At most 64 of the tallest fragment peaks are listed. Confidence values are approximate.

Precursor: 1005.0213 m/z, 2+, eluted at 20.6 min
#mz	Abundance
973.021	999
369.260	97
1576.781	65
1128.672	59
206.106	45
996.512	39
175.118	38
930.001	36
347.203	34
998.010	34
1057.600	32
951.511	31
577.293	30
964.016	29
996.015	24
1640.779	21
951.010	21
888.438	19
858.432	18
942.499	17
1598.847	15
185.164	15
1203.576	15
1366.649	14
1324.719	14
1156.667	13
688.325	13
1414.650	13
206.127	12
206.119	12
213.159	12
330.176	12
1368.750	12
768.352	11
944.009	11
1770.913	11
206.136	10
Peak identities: y1 (175.118); y3 (347.203); y5 (577.293); y14 (1640.779); b2 (213.159); b3 (369.260); b9 (1057.600); b10 (1156.667); y3-NH3 (330.176); y6-H2O (688.325); y8-CH4SO (888.438); y11-CH4SO (1203.576); y12-CH4SO (1366.649); y14-CH4SO (1576.781); b12-CH4SO (1368.750); b14-CH4SO (1598.847); b16-CH4SO (1770.913); a2 (185.164); a10 (1128.672); precursor-CH4SO++ (973.021); precursor-H2O++ (996.015); precursor-NH3++ (996.512)
Peptide call: LVRPLYSVEVM[Oxidation]ETETAR (highly likely)
Modified residues: oxidation on M11; Calculated monoisotopic mass: 2008.0299 Da; Precursor error: -0.9 ppm; Share of listed intensity explained: 83%; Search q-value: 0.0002; Measured neutral mass: 2008.028 Da

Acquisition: In terms of species, the sample is from Mus musculus. Sample conditions: genotype: wild type; treatment: anti-MCCA antibody pull-down. The sample was digested using trypsin. Instrument: Q Exactive; fragmentation: HCD.